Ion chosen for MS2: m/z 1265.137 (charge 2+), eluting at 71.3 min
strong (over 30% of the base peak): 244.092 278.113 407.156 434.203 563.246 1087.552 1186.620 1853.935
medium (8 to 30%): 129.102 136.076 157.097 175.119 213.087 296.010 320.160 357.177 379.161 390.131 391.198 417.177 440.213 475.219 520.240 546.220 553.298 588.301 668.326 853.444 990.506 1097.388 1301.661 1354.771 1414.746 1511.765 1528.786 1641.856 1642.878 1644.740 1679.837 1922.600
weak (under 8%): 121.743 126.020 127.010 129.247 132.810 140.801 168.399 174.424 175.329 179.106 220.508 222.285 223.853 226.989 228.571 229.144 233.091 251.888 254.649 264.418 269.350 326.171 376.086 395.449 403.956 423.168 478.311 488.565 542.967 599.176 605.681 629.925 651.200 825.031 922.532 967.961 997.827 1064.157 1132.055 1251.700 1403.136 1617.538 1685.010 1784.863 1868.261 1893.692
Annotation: y1+ (175.12), y7+ (853.44), y8+ (990.51), y9+ (1087.55), y10+ (1186.62), y11+ (1301.66), y12+ (1414.75), y13+ (1528.79), y14+ (1641.86), y16+ (1853.94), b1+ (157.10), b2+ (320.16), b3+ (434.20), b4+ (563.25), y13-NH3+ (1511.77), b3-NH3+ (417.18), b4-NH3+ (546.22), a1+ (129.10), int. PD (213.09), int. NE (244.09), int. YN (278.11), int. IPD (326.17), int. NEI (357.18), int. YNE (407.16), int. PDIN (440.21), int. YNEI (520.24), int. PDINL (553.30), int. PDINLD (668.33), imm. Y (136.08)
Peptide: (carb)-IYNEIPDINLDVPHSYSVLER
Reliability: 0.99
Modified residues: carbamylation on the N-terminus
Chemical formula: C113H173N29O37
Monoisotopic mass: 2528.2547 Da
Bond coverage: 14 of 20
Taxon: Homo sapiens
Precursor neutral mass: 2528.259 Da
Order not shown by the fragments: P6-D7, S15-E20

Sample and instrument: The analysed material came from Homo sapiens. Recorded for this sample: clinical group: histologically normal; time: fetal; material: ovary; extract: basic reversed-phase peptide fractionation; method: basic reversed-phase fractionation, LTQ Orbitrap Elite; fraction: 20. Enzymatic digestion was performed using trypsin. Acquired with HCD fragmentation.